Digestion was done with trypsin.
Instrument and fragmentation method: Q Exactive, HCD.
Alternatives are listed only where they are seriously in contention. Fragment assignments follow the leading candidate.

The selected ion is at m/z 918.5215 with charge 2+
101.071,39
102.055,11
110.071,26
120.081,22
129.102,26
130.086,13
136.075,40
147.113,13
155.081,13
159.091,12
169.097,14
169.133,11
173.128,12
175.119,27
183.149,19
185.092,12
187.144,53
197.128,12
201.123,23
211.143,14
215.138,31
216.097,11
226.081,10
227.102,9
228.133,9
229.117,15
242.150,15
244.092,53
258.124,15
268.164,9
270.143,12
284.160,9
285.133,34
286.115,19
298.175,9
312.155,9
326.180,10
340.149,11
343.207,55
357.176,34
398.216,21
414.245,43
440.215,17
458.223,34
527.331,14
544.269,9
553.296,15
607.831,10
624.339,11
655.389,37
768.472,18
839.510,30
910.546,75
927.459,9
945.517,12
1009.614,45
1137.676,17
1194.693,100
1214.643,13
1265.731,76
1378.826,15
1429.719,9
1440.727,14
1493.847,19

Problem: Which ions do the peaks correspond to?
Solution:
1194.693  y12
1265.731  y13
910.546  y9
343.207  y3
187.144  a2
244.092  int(QD)
1009.614  y10
414.245  y4
101.071  imm. Q
655.389  y6
357.176  int(IQD)
458.223  b4
215.138  b2
839.510  y8
175.119  y1
201.123  int(DL-CO)
768.472  y7
440.215  b4-H2O
1137.676  y11
229.117  int(DL)
553.296  b5-H2O
1378.826  y14
242.150  int(IQ)
527.331  y5
169.097  int(AP)
197.128  b2-H2O
624.339  b6-H2O
216.097  int(QD-CO)
326.180  y3-NH3
228.133  int(QV)

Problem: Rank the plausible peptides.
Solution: TIQDLAGQVAAIQIAPAR
ID confidence: 0.99

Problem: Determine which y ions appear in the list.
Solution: y1, y3, y4, y5, y6, y7, y8, y9, y10, y11, y12, y13 and y14.

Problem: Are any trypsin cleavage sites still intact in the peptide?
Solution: Zero.